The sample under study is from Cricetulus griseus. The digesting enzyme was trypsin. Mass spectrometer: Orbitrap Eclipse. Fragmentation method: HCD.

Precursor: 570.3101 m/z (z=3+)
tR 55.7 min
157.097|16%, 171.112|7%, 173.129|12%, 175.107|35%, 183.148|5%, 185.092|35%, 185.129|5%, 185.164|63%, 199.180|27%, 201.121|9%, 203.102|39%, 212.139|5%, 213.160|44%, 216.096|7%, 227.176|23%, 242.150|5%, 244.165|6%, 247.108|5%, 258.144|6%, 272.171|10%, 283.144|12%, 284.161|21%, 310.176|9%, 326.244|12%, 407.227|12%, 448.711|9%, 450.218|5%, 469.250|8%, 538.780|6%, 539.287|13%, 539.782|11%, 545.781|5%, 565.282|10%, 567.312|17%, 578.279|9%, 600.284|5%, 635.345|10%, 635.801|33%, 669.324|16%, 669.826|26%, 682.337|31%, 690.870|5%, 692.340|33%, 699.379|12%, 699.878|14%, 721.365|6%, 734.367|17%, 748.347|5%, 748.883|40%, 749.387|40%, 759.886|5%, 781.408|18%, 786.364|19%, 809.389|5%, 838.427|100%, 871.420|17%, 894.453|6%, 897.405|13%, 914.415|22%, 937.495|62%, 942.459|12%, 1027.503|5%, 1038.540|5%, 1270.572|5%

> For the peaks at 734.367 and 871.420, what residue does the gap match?
The gap amounts to 137.053; the matching residue is histidine (H) at residue mass 137.059.

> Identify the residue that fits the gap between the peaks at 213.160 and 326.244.
The match is leucine or isoleucine (L/I): gap 113.084, residue mass 113.084.

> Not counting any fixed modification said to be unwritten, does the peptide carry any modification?
Modifications to report: none.

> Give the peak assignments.
ion	m/z
y(5)	578.28
y(7) +GV	734.37
y(8) +H	871.42
y(9) +A	942.46
y(11)++ +EQ	600.28
y(12)++ +A	635.80
y(13)++ +L	692.34
y(14)++ +L	748.88
b(2) +LV	213.16
b(3) +L	326.24
y(2)-H2O	258.14
a(2)	185.16
y(14)++ M+1	749.39

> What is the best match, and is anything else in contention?
- LVLLAEQAHGVSSQEK - 99%
Likely co-fragmented peptide: TTVGVDGSLYK, charge 2, m/z 570.30; its peaks: b(2) 203.10, y(2) 310.18, y(5) 567.31, y(6) 682.34, y(7) 781.41, y(8) 838.43, y(9) 937.50, y(10) 1038.54